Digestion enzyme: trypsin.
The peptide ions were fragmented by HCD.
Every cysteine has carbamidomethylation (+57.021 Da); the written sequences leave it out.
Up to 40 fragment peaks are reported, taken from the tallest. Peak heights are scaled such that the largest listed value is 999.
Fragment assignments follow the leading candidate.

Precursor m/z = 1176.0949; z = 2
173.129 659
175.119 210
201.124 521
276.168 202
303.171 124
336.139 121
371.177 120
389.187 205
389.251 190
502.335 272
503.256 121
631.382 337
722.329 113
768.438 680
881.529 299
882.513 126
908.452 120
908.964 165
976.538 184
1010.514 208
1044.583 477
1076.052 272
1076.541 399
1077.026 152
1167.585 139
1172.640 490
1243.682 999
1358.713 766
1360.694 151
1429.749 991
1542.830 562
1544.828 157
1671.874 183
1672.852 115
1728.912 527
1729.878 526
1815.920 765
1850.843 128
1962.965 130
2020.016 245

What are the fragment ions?
175.119 y1
276.168 y2
389.251 y3
502.335 y4
631.382 y5
768.438 y6
881.529 y7
1044.583 y8
1172.640 y9
1243.682 y10
1358.713 y11
1429.749 y12
1542.830 y13
1671.874 y14
1728.912 y15
1815.920 y16
2020.016 y18
1010.514 y18 2+
201.124 b2
389.187 b4
371.177 b4-H2O
173.129 a2
1167.585 parent-NH3 2+
336.139 internal-MGF

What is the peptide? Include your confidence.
{"TVMGFSGELADAQYLHELLTR": "99%"}

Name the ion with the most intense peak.
mz=1243.682; ion=y10; description=the last 10 residues (AQYLHELLTR), charge 1+